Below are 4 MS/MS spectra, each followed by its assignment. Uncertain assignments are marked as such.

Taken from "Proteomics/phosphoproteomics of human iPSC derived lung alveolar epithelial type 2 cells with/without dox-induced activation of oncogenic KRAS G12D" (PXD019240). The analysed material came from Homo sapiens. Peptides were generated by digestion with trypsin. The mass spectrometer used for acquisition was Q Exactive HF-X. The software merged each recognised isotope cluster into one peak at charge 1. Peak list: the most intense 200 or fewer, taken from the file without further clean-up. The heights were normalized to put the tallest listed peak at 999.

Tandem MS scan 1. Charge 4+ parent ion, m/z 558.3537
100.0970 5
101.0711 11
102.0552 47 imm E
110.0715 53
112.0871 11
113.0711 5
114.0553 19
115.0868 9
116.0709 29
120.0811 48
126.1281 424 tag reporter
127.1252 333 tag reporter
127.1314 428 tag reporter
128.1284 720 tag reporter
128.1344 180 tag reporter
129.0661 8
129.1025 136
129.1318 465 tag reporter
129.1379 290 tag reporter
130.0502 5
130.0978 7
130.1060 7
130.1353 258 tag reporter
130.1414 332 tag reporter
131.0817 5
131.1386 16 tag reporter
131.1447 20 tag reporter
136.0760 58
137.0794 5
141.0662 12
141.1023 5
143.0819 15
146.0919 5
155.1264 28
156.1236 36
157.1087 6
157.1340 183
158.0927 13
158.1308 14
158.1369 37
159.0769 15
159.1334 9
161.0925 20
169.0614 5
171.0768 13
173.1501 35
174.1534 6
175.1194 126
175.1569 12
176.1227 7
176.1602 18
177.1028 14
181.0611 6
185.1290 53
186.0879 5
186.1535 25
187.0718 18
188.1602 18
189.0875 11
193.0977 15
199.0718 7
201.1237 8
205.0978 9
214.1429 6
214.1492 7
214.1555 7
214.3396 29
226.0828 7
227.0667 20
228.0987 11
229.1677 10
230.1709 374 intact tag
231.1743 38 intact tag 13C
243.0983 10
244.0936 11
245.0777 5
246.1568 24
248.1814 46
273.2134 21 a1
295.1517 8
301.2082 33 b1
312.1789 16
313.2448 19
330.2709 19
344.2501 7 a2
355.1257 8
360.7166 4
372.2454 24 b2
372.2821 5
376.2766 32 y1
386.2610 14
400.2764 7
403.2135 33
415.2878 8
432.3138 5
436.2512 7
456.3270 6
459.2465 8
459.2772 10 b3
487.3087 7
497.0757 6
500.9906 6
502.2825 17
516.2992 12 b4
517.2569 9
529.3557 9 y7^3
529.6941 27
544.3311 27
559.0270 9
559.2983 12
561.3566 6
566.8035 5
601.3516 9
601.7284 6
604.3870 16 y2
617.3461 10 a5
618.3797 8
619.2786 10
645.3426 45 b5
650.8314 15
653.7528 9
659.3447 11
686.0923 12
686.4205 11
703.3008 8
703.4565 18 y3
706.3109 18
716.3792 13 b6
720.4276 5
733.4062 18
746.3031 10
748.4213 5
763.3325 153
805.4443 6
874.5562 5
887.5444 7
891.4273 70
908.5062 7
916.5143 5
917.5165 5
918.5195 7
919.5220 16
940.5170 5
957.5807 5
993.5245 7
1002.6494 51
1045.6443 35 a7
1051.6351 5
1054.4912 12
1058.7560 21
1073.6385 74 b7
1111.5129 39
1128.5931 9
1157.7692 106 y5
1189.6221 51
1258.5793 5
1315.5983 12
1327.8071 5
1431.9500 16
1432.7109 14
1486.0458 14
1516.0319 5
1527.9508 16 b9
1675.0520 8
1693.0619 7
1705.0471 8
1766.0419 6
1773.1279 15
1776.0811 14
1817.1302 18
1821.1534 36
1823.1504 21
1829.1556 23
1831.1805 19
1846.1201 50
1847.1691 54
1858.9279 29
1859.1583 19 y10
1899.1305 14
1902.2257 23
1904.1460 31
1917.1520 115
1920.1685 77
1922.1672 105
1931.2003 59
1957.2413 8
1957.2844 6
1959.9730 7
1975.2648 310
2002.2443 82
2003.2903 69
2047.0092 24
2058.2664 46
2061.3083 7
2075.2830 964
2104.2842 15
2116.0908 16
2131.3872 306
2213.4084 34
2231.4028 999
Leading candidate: (+229.16)-AASGEAK(+229.16)PK(+229.16)VK(+100.02)K(+229.16) [tentative]

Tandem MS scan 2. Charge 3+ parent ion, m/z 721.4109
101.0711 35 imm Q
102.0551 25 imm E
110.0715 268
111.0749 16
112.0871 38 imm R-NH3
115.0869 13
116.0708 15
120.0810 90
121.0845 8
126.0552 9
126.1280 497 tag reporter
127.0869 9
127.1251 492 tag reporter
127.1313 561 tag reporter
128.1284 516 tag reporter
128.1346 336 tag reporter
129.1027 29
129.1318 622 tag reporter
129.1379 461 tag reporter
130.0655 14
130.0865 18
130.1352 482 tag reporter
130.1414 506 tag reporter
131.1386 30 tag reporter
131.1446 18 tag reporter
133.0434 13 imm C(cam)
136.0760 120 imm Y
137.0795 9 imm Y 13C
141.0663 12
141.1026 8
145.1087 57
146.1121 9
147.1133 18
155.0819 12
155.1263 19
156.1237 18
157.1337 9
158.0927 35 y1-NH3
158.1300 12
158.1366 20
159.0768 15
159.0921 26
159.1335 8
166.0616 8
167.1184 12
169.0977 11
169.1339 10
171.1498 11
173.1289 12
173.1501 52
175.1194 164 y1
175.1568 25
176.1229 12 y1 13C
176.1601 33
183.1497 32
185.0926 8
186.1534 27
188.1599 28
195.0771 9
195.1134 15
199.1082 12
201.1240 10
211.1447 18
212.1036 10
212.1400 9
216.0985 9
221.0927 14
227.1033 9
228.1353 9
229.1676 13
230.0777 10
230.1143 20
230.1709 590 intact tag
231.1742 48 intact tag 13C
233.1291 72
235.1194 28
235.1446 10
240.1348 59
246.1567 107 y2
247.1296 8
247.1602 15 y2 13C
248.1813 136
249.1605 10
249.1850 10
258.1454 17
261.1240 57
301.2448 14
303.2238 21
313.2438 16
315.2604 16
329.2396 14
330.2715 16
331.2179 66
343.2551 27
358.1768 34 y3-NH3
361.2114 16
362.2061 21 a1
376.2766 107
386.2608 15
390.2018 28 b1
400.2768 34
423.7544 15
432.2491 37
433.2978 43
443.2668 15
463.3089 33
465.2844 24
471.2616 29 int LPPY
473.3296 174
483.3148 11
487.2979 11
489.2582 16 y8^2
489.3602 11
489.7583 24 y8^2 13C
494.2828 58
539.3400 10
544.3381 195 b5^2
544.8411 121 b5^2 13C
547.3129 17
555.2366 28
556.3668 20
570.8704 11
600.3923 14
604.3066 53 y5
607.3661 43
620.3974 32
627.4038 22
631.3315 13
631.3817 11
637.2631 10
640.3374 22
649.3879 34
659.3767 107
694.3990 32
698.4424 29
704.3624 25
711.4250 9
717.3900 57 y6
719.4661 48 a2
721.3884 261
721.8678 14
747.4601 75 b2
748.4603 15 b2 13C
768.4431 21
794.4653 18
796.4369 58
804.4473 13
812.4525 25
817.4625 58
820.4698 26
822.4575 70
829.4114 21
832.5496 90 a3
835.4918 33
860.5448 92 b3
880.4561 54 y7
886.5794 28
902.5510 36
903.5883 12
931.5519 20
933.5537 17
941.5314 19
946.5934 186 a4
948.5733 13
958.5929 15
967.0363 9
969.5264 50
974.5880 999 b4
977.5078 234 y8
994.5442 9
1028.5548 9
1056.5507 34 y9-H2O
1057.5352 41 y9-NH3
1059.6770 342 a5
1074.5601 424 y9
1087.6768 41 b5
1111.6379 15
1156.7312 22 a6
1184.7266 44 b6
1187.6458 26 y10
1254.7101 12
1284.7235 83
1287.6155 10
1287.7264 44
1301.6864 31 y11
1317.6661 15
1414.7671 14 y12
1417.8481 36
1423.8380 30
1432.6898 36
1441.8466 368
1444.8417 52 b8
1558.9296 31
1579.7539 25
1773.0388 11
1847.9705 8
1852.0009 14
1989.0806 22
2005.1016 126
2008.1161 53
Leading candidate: (+229.16)-C(+57.02)K(+229.16)LNLPPYLTQEAR as its M+1 isotope [firm]
Calculated mass: 2160.2131 Da | Explained intensity: 66%

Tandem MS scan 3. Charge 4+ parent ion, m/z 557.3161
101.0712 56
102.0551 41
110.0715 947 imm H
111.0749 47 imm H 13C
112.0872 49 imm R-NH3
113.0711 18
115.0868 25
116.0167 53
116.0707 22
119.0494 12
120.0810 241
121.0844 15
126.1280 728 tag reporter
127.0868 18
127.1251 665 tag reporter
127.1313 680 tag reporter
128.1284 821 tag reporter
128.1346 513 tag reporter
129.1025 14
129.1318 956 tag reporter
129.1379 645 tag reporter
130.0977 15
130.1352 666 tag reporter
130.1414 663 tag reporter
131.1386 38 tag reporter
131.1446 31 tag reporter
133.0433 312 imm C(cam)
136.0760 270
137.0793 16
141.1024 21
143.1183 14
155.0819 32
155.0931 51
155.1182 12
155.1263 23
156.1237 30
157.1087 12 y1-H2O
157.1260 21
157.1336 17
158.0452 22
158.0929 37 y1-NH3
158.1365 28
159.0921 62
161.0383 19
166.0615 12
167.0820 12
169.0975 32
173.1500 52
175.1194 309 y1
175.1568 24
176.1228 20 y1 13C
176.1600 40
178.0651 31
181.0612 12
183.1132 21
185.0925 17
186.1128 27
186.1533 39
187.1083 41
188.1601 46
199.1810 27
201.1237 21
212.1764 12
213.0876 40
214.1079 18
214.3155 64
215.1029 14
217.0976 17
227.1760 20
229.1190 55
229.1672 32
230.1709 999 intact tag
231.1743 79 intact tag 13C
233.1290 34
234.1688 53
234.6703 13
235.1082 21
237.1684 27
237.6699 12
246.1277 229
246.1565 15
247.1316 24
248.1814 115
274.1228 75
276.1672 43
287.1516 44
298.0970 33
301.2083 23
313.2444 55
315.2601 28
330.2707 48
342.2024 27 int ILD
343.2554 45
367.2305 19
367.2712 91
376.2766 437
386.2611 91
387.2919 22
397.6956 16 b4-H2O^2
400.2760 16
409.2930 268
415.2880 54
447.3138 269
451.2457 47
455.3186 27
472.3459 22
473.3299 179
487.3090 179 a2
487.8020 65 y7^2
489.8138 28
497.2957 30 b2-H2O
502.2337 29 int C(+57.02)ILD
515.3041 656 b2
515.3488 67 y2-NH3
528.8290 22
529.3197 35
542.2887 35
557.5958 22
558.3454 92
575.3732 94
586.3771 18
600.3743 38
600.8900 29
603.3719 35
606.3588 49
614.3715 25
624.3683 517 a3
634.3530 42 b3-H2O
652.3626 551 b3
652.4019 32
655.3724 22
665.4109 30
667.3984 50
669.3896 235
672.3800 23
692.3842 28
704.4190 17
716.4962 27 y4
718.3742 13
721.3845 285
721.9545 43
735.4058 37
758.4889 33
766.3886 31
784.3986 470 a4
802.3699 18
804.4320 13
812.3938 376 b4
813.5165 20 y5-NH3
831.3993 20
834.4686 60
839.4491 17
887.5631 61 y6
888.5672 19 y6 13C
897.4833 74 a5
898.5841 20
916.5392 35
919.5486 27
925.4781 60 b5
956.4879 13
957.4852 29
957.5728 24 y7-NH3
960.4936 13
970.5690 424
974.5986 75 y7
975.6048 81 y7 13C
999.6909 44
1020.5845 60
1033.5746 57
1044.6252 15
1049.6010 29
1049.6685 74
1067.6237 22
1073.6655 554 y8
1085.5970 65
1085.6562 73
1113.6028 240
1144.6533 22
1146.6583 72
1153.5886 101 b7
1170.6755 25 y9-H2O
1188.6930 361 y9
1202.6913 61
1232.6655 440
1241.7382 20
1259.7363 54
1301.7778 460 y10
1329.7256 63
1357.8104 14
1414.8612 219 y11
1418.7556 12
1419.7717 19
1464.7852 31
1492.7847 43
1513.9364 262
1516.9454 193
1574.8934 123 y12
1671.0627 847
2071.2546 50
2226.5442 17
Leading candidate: (+229.16)-GK(+100.02)HC(+57.02)ILDVSGNAIK(+229.16)R [good]
Calculated mass: 2225.2356 Da | Explained intensity: 61%

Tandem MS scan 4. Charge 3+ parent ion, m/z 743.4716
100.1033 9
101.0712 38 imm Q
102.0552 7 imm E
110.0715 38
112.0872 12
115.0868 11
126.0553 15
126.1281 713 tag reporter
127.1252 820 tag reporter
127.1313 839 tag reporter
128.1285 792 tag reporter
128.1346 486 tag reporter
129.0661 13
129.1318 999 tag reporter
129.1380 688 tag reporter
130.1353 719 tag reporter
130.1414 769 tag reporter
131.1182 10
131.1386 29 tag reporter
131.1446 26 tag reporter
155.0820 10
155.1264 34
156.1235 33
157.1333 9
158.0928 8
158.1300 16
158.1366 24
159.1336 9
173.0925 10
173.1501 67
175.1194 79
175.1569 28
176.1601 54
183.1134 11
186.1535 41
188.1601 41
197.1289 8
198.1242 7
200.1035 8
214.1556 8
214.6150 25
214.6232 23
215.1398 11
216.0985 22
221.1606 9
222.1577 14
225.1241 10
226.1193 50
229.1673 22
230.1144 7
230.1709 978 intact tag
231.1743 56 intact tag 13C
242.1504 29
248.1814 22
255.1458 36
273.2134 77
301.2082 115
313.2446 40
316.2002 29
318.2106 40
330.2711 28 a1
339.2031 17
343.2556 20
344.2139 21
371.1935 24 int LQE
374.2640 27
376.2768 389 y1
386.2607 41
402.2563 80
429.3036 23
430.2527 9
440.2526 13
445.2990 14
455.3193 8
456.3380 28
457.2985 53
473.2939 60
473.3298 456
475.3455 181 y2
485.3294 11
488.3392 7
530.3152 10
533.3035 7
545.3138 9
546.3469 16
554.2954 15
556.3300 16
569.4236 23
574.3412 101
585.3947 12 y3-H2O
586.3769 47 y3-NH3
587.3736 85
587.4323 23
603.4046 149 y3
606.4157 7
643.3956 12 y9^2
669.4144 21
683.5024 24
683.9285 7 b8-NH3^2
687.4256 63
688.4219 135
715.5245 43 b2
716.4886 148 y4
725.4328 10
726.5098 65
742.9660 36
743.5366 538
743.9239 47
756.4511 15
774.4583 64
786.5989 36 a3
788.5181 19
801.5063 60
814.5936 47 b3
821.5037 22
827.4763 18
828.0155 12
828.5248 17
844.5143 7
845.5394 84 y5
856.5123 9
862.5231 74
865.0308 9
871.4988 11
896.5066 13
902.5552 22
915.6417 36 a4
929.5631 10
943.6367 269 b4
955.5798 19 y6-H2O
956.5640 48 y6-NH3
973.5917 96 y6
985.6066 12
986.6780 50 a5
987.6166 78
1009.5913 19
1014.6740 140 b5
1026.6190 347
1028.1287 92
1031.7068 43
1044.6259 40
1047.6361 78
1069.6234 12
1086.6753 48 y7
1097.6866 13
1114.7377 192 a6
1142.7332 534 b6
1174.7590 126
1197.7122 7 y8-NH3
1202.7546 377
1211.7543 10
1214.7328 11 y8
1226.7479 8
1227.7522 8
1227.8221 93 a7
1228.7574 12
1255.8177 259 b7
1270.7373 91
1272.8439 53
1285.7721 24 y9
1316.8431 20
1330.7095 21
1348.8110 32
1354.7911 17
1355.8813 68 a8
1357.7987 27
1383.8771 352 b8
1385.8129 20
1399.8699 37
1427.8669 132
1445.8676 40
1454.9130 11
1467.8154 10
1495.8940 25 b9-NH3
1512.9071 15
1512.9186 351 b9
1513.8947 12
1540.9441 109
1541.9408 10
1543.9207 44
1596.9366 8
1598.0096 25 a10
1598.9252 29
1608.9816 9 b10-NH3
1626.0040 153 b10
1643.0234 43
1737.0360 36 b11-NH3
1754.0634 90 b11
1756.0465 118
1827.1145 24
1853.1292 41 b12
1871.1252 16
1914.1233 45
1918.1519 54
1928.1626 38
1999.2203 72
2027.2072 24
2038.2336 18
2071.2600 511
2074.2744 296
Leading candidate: K(+229.16)K(+229.16)VEAQLQELQVK(+229.16) [firm]
Calculated mass: 2227.3872 Da | Explained intensity: 63%